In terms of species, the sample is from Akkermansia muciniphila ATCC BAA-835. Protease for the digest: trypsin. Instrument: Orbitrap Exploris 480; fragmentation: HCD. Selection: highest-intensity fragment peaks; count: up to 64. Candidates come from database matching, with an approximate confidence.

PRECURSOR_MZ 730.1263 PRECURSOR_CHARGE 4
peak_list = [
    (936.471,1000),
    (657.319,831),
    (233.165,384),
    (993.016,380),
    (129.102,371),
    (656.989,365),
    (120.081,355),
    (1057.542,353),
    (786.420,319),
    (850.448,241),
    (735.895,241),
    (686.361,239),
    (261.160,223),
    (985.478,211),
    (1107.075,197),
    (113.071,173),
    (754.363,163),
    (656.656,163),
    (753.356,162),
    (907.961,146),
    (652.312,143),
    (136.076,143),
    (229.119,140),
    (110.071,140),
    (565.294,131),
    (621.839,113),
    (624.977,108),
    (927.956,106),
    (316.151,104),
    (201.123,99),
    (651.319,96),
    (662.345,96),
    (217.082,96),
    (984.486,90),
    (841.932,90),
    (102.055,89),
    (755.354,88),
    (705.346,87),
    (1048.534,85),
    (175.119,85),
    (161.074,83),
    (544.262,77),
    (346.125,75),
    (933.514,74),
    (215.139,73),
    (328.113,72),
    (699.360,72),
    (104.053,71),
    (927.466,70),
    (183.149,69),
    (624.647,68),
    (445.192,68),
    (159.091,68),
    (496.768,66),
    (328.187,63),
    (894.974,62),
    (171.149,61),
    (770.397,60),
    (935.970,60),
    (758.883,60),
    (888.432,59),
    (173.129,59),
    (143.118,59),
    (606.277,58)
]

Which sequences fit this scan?
LFESEVVEIGDQTVEIHGIAREAGYR
ID confidence: 0.99

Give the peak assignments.
* 175.119 = y1 +R
* 496.768 = y9++
* 565.294 = y10++ +H
* 621.839 = y11++ +I
* 686.361 = y12++ +E
* 735.895 = y13++ +V
* 786.420 = y14++ +T
* 850.448 = y15++ +Q
* 907.961 = y16++ +D
* 936.471 = y17++ +G
* 624.647 = y17+++
* 993.016 = y18++ +I
* 662.345 = y18+++
* 1057.542 = y19++ +E
* 1107.075 = y20++ +V
* 261.160 = b2 +LF
* 606.277 = b5 +ESE
* 705.346 = b6 +V
* 1048.534 = b19++
* 841.932 = y15-NH3++
* 927.466 = y17-H2O++
* 927.956 = y17-NH3++
* 233.165 = a2
* 173.129 = TV-CO internal
* 201.123 = TV internal
* 217.082 = ES internal
* 229.119 = EV internal
* 316.151 = SEV internal
* 328.113 = ESE-H2O internal
* 328.187 = EVV internal
* 346.125 = ESE internal
* 445.192 = ESEV internal
* 102.055 = Imm-E
* 110.071 = Imm-H
* 120.081 = Imm-F
* 136.076 = Imm-Y
* 624.977 = y17+++ isotope

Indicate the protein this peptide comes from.
Transcription termination/antitermination protein NusA (nusA, B2UQQ4), residues 212 to 237.

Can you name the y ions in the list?
y1, y9, y10, y11, y12, y13, y14, y15, y16, y17, y18, y19 and y20.

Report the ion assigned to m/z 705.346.
Ion b6 is the peak at m/z 705.346: the first 6 residues (LFESEV), charge 1+.

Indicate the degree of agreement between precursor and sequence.
Theoretical m/z 730.1227; mass error +4.9 ppm.